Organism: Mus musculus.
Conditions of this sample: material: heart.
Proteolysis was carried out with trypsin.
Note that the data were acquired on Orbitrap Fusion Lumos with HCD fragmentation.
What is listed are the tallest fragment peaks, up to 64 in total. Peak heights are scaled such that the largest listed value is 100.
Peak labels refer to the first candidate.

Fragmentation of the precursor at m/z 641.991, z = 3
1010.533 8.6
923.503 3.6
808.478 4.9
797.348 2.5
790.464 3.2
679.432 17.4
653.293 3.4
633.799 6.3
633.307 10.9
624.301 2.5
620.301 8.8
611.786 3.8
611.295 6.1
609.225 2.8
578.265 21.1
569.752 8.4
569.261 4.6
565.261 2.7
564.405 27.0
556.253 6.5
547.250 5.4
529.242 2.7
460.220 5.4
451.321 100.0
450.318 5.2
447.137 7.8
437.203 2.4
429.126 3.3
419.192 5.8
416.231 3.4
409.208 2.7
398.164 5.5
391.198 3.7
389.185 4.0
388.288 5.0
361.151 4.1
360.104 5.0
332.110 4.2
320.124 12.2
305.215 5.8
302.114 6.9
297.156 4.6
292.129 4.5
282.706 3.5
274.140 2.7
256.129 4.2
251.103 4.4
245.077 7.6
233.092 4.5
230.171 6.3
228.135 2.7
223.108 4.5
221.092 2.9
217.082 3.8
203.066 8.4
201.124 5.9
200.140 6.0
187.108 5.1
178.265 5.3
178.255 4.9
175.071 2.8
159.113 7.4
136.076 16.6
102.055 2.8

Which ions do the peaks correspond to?
mz,ion
451.321,y1
564.405,y2
282.706,y2 2+
679.432,y3
808.478,y4
923.503,y5
1010.533,y6
251.103,b2
437.203,b4
790.464,y4-H2O
233.092,b2-H2O
320.124,b3-H2O
419.192,b4-H2O
797.348,b8-H2O
223.108,a2
409.208,a4
159.113,int(SV-CO)
175.071,int(SS)
187.108,int(SV)
203.066,int(SD)
217.082,int(DE-CO)
221.092,int(YG)
245.077,int(DE)
256.129,int(SSV-H2O)
274.140,int(SSV)
292.129,int(YGA)
332.110,int(SDE)
360.104,int(DED)
391.198,int(VYGA)
447.137,int(SDED)
102.055,imm(E)
136.076,imm(Y)
305.215,tag ion

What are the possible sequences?
* YSSVYGASVSDEDLK[TMTpro] (almost certain, 99%)

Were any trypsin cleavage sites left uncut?
None were missed.

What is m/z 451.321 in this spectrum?
m/z: 451.321 | Ion: y1 | Description: the last residue (K), charge 1+

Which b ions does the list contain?
b2 and b4.

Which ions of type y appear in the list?
y1, y2, y3, y4, y5 and y6.